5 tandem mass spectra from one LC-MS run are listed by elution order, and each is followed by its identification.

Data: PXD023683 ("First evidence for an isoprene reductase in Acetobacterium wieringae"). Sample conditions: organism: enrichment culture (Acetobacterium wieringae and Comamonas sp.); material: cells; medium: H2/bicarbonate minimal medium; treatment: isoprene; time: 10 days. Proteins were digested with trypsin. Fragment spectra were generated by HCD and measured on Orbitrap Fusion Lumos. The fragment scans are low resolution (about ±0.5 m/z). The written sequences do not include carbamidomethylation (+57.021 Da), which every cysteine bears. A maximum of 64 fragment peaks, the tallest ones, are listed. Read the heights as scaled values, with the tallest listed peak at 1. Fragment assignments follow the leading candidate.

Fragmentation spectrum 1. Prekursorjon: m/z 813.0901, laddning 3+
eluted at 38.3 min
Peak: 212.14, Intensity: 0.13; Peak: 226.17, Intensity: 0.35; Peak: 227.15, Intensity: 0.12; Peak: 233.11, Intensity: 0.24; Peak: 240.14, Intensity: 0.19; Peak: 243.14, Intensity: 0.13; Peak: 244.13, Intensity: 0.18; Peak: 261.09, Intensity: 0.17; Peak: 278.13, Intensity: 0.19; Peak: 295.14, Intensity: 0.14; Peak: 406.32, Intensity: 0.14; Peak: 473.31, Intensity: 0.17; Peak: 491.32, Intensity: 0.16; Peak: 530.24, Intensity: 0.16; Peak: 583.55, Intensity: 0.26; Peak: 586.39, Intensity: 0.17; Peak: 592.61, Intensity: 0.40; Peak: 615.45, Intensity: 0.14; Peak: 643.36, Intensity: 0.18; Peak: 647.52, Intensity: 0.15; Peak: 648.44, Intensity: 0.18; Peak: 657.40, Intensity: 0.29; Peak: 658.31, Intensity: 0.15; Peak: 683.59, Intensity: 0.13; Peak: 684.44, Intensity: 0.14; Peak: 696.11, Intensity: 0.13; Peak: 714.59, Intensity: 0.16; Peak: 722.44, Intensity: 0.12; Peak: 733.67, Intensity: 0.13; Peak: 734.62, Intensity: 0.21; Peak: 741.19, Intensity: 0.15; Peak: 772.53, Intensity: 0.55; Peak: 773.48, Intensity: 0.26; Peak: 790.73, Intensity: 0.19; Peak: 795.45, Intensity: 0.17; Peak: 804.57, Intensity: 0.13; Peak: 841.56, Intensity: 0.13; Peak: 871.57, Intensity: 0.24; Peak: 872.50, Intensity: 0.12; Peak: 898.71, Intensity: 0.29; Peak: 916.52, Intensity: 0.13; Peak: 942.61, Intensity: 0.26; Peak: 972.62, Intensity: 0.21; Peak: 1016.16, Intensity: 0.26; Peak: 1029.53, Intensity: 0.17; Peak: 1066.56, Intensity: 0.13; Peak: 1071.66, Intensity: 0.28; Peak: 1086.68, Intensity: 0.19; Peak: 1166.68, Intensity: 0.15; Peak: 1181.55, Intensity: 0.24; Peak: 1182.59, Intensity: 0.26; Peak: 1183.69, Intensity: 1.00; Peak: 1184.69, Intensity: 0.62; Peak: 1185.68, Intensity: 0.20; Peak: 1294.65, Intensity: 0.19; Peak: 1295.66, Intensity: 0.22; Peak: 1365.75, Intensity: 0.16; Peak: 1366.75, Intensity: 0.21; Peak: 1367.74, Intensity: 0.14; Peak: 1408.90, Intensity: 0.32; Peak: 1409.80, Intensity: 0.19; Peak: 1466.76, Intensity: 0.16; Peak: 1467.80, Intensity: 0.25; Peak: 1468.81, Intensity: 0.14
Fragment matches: 473.31 (y(4)), 586.39 (y(5)), 657.40 (y(6)), 772.53 (y(7)), 871.57 (y(8)), 972.62 (y(9)), 1086.68 (y(10)), 592.61 (y(11)(2+)), 1408.90 (y(13)), 916.52 (b(9)), 1029.53 (b(10)), 733.67 (b(14)(2+)), 1166.68 (y(11)-NH3), 583.55 (y(11)-H2O(2+)), 647.52 (y(12)-H2O(2+)), 696.11 (y(13)-H2O(2+)), 240.14 (b(3)-H2O), 1183.69 (y(11) or y(22)(2+)), 658.31 (y(6) M+1), 773.48 (y(7) M+1), 872.50 (y(8) M+1), 1409.80 (y(13) M+1)
Possible peptides:
  ASVEPTTTELPQPNTVDAILNAR - 90%
Molecular formula: C104H173N29O38
Theoretical neutral mass: 2436.2496 Da

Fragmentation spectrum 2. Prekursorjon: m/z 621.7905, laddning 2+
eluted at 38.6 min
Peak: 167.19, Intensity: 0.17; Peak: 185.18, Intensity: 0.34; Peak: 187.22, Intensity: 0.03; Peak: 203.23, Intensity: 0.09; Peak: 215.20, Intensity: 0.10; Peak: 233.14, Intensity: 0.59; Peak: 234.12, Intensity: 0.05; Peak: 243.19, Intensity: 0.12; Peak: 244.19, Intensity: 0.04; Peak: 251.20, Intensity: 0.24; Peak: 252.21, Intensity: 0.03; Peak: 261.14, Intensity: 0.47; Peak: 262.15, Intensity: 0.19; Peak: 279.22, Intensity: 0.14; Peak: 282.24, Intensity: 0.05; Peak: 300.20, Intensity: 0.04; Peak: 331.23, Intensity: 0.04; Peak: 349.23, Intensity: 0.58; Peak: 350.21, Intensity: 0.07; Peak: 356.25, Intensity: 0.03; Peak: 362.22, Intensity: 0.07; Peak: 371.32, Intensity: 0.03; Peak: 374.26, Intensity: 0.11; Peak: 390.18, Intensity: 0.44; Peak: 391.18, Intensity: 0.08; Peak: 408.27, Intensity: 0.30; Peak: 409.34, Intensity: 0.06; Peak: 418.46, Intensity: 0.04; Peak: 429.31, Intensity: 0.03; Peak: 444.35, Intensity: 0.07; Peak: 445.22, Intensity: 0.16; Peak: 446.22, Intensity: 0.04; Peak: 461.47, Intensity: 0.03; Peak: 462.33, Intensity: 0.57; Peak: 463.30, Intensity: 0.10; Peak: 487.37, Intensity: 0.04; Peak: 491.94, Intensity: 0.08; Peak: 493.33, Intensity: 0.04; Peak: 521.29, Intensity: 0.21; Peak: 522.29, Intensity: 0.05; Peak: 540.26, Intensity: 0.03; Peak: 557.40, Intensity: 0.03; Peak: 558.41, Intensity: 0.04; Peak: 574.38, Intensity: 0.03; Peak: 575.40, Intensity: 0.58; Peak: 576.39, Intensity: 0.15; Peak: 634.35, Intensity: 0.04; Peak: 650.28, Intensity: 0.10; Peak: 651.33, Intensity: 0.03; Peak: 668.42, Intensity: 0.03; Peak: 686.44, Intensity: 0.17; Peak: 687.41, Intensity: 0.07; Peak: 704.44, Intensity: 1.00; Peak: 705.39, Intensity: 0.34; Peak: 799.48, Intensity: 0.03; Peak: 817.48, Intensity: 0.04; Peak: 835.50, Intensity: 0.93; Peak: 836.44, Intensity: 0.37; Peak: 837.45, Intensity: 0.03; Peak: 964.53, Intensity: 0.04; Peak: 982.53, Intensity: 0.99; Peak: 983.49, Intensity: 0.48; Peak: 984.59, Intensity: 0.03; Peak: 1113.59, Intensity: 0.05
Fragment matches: 262.15 (y(2)), 349.23 (y(3)), 462.33 (y(4)), 575.40 (y(5)), 704.44 (y(6)), 835.50 (y(7)), 418.46 (y(7)(2+)), 982.53 (y(8)), 491.94 (y(8)(2+)), 1113.59 (y(9)), 261.14 (b(2)), 408.27 (b(3)), 668.42 (b(5)), 331.23 (y(3)-H2O), 444.35 (y(4)-H2O), 445.22 (y(4)-NH3), 558.41 (y(5)-NH3), 279.22 (y(5)-H2O(2+)), 686.44 (y(6)-H2O), 817.48 (y(7)-H2O), 964.53 (y(8)-H2O), 243.19 (b(2)-H2O), 390.18 (b(3)-H2O), 521.29 (b(4)-H2O), 650.28 (b(5)-H2O), 233.14 (a(2)), 350.21 (y(3) M+1), 391.18 (b(3)-H2O M+1), 409.34 (b(3) M+1), 446.22 (y(4)-NH3 M+1), 463.30 (y(4) M+1), 522.29 (b(4)-H2O M+1), 576.39 (y(5) M+1), 651.33 (b(5)-H2O M+1), 705.39 (y(6) M+1), 836.44 (y(7) M+1), 983.49 (y(8) M+1)
Possible peptides:
  EMFMEILSDK - 99%
Molecular formula: C54H87N11O18S2
Theoretical neutral mass: 1241.5672 Da

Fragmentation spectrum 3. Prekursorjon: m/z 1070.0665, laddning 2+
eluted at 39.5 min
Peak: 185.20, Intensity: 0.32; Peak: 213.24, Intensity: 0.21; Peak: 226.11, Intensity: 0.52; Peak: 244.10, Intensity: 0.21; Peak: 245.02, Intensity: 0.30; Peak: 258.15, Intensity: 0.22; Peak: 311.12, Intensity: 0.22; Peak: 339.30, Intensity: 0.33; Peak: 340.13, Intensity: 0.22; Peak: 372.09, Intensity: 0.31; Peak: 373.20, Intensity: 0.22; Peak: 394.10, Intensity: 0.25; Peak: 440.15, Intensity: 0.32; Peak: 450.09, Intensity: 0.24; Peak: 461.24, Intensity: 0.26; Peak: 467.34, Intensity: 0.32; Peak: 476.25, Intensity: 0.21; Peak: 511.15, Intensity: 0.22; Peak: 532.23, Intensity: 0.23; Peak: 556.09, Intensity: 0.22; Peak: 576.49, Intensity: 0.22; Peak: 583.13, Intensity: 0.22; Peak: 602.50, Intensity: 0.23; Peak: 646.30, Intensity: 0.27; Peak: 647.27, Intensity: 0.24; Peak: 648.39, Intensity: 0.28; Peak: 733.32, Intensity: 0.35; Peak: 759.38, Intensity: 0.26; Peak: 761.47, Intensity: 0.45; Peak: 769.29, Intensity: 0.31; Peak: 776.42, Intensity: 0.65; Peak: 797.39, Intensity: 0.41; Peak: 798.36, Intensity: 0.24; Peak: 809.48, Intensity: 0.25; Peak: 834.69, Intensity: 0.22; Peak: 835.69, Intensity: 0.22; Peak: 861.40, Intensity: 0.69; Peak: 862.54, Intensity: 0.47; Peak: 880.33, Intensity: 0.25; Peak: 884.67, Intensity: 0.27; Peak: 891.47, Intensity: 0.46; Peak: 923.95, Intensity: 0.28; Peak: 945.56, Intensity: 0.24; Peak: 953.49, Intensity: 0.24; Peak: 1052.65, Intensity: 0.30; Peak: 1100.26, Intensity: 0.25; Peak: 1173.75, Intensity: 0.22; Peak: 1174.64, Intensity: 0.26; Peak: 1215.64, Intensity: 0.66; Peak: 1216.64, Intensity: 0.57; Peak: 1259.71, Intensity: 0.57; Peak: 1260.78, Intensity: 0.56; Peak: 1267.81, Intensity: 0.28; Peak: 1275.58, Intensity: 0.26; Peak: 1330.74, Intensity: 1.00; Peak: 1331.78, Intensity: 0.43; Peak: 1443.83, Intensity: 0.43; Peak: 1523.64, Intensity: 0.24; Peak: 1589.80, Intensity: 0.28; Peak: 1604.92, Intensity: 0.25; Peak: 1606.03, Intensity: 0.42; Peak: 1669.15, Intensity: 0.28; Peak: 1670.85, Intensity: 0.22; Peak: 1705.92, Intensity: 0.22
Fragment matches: 861.40 (y(7)), 1259.71 (y(11)), 1330.74 (y(12)), 1443.83 (y(13)), 213.24 (b(2)), 809.48 (b(7)), 1052.65 (b(10)), 185.20 (a(2)), 862.54 (y(7) M+1), 1260.78 (y(11) M+1), 1331.78 (y(12) M+1)
Possible peptides:
  VIEEPQLAGDILPM[Oxidation]DELLK - 90%
Molecular formula: C95H159N21O32S
Theoretical neutral mass: 2138.1181 Da

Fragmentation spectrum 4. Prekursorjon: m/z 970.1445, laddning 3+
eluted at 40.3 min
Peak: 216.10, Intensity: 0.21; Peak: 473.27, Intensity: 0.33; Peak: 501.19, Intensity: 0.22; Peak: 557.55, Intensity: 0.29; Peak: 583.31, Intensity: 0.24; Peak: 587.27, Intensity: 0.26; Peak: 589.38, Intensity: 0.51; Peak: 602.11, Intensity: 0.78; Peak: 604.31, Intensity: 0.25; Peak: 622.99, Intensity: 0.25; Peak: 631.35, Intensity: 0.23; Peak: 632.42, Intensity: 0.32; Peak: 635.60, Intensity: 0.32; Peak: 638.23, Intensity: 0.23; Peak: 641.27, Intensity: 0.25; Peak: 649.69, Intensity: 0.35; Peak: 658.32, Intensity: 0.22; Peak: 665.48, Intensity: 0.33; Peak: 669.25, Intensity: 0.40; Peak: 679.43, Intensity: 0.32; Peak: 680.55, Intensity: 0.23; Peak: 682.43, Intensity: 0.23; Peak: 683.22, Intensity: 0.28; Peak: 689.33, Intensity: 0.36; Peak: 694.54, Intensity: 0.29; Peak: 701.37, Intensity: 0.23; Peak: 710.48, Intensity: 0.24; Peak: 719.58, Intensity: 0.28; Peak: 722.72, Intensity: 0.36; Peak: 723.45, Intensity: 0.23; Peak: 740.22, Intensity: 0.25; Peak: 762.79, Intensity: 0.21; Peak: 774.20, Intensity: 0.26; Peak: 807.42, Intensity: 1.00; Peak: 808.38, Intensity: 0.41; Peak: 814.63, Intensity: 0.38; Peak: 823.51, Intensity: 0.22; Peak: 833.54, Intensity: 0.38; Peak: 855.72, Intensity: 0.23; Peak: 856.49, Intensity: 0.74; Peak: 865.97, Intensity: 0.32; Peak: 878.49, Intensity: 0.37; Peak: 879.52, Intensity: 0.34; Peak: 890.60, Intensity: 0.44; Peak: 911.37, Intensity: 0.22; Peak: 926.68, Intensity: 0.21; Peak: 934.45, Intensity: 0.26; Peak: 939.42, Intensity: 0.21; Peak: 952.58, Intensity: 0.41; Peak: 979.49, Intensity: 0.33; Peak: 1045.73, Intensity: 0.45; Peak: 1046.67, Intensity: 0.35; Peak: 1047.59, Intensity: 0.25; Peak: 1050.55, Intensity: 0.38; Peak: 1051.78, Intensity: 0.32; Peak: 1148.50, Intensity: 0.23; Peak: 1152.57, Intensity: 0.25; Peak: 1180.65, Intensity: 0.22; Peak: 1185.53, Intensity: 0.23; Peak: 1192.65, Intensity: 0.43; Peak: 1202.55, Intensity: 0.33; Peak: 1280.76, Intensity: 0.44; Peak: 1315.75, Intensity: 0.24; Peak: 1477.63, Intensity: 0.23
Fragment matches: 679.43 (y(6)), 807.42 (y(8)), 878.49 (y(9)), 979.49 (y(10)), 1050.55 (y(11)), 1280.76 (y(13)), 589.38 (b(5)), 1202.55 (b(11)), 1315.75 (b(12)), 216.10 (y(2)-H2O), 701.37 (b(6)-NH3), 1185.53 (b(11)-NH3), 856.49 (b(16)-H2O(2+)), 808.38 (y(8) M+1)
Possible peptides:
  FVTQLENNANAIEALTEATAGATSQESK - 90%
Molecular formula: C122H198N34O48
Theoretical neutral mass: 2907.4098 Da

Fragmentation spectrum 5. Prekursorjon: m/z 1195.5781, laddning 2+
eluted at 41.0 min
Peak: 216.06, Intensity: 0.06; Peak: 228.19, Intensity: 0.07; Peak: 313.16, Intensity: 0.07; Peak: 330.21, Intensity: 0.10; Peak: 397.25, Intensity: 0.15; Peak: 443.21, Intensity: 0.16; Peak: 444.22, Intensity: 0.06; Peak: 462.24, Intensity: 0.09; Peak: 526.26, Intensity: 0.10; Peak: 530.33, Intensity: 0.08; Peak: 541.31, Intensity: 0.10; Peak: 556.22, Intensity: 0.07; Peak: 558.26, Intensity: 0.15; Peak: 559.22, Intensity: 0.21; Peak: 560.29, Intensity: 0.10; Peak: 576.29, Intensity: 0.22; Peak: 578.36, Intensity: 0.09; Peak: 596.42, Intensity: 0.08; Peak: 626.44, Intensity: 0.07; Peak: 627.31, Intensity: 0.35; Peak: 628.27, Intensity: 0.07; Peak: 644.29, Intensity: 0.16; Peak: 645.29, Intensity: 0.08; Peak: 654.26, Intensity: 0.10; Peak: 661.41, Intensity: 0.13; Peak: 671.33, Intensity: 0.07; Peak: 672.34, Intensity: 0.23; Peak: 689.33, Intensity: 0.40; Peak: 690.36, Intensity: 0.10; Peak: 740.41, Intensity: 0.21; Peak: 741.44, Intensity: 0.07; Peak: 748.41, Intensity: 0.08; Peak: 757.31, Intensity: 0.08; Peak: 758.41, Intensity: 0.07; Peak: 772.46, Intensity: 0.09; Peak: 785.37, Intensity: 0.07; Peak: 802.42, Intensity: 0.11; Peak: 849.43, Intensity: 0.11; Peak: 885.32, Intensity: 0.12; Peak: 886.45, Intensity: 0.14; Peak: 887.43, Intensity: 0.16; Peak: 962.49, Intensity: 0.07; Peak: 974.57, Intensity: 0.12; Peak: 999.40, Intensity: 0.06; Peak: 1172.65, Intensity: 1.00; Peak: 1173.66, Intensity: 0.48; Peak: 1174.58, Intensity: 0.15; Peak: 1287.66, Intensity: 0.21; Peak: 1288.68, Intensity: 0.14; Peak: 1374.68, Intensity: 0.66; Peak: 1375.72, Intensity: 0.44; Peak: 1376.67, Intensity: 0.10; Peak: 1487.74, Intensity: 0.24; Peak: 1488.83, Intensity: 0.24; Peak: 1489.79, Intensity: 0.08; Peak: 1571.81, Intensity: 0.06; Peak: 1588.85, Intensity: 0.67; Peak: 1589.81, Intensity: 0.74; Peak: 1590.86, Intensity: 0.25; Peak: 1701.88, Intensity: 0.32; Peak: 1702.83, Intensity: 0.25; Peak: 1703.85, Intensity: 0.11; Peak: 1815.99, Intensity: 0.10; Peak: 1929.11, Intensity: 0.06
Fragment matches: 397.25 (y(3)), 526.26 (y(4)), 627.31 (y(5)), 740.41 (y(6)), 887.43 (y(7)), 974.57 (y(8)), 1172.65 (y(10)), 1287.66 (y(11)), 644.29 (y(11)(2+)), 1374.68 (y(12)), 1487.74 (y(13)), 1588.85 (y(14)), 1701.88 (y(15)), 1929.11 (y(17)), 462.24 (b(4)), 576.29 (b(5)), 689.33 (b(6)), 802.42 (b(7)), 1571.81 (y(14)-NH3), 558.26 (b(5)-H2O), 559.22 (b(5)-NH3), 671.33 (b(6)-H2O), 672.34 (b(6)-NH3), 785.37 (b(7)-NH3), 885.32 (b(8)-H2O), 886.45 (b(8)-NH3), 999.40 (b(9)-NH3), 661.41 (a(6)), 560.29 (b(5)-NH3 M+1), 628.27 (y(5) M+1), 690.36 (b(6) M+1), 741.44 (y(6) M+1), 1173.66 (y(10) M+1), 1288.68 (y(11) M+1), 1375.72 (y(12) M+1), 1488.83 (y(13) M+1), 1589.81 (y(14) M+1), 1702.83 (y(15) M+1)
Possible peptides:
  MDSQNLITLSDPTSFITESYK - 99%
Molecular formula: C104H164N24O38S
Theoretical neutral mass: 2389.1359 Da